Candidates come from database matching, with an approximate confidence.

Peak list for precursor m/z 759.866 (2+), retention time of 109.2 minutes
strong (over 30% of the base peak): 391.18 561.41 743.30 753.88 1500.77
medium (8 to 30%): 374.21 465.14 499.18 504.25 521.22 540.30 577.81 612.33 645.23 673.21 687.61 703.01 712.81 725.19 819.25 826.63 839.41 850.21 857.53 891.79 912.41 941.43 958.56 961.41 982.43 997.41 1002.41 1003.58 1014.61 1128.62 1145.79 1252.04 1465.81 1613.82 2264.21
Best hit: DNGSIAAEVTGITDR
Estimated probability: 99%
Mods: none
Formula: C61H103N19O26
Theoretical neutral mass: 1517.7322 Da
Matched intensity: 37%
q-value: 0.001
Protein: Uncharacterized protein (dnm_051260, A0A975BP53)
Position in protein: 232-246
Organism: Desulfonema magnum
Residues the ladder does not order: D1-S4, I5-A6, A7-V9, T13-R15
Explained peaks: 374.21 (b4), 391.18 (y3), 504.25 (y4), 540.30 (b6-H2O), 561.41 (y5), 612.33 (b7-NH3), 645.23 (y13^2 or y6-NH3), 839.41 (b9-H2O), 857.53 (b9), 941.43 (b10-NH3), 958.56 (b10), 961.41 (y9), 997.41 (b11-H2O), 1014.61 (y10-H2O), 1128.62 (b12), 1145.79 (y11)

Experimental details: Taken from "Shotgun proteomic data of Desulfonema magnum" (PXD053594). The sample was obtained from Desulfonema magnum str. Montpellier. The sample: material: cells; medium: malate; extract: whole-cell lysate, in-solution tryptic digest (shotgun). Digestion: trypsin. The mass spectrometer used for acquisition was Bruker Daltonics amaZon series. Expect fragment mass errors of up to 0.5 m/z.